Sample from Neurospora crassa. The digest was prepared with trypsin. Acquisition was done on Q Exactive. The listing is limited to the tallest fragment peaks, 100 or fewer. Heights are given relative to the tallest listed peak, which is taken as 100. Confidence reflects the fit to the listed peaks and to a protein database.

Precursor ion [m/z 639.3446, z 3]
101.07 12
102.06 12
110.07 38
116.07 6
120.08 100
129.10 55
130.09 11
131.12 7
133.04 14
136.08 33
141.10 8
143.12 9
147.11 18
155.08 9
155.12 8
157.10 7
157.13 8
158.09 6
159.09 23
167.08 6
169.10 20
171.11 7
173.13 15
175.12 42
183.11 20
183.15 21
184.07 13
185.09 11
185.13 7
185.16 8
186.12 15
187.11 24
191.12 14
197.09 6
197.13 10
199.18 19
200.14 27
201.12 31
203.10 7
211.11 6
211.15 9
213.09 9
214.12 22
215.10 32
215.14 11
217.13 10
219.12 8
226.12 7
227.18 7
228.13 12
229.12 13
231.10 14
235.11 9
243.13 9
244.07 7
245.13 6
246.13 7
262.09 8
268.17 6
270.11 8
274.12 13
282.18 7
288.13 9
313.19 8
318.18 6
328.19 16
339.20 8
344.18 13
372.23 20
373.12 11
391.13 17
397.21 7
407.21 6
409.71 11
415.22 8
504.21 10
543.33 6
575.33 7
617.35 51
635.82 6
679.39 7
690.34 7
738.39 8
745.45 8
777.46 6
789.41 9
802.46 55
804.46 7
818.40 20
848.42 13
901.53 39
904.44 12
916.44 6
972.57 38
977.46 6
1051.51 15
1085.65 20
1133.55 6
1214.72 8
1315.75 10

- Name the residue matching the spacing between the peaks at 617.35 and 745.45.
  Difference 128.10, in line with lysine (K) (residue mass 128.09).

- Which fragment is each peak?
  175.12 = y1 +R; 407.21 = y3 +TM; 617.35 = y5 +PI; 745.45 = y6 +K; 802.46 = y7 +G; 901.53 = y8 +V; 972.57 = y9 +A; 1085.65 = y10 +L; 543.33 = y10 2+; 1315.75 = y12 +TE; 738.39 = y13 2+ +C(cam); 215.10 = b2 +VD; 328.19 = b3 +I; 158.09 = y1-NH3; 197.09 = b2-H2O; 187.11 = a2; 228.13 = AVG internal; 344.18 = TEL internal; 373.12 = C(cam)TE-H2O internal; 391.13 = C(cam)TE internal; 415.22 = TELA internal; 504.21 = LC(cam)TE internal; 102.06 = Imm-E; 133.04 = Imm-C(cam)

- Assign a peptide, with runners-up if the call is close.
  VDILC(cam)TELAVGKPITMR
Match confidence: 90%
Other candidates: none in contention

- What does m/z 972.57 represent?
  m/z: 972.57 | Ion: y9 | Description: the last 9 residues (AVGKPITMR), charge 1+

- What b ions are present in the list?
  b2 and b3.

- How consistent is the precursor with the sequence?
  Error in ppm: -7.9 (calculated m/z 639.3496).